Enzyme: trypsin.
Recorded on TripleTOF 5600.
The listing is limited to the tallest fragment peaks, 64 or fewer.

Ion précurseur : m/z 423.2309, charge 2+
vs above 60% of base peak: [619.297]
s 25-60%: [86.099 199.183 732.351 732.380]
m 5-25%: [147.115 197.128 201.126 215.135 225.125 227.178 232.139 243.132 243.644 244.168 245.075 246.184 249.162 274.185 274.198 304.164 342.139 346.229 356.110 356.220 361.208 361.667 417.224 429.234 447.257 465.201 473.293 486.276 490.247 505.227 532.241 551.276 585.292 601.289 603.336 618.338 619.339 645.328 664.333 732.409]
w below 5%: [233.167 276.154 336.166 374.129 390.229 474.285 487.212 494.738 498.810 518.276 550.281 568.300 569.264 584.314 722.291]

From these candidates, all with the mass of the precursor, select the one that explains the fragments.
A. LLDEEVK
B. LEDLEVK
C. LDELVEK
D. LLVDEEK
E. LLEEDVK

E. In terms of matched b and y ions, the counts are 5 for A, 5 for B, 3 for C, 5 for D and 8 for E.

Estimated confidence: probable, 90%
Explained peaks: y(5) = 619.297 | Imm-L/I = 86.099 | a(2) = 199.183 | y(6) = 732.380 | y(2) = 246.184 | y(5)-H2O = 601.289 | b(2) = 227.178 | y(4) = 490.247 | y(1) = 147.115 | b(3) = 356.220 | y(3) = 361.208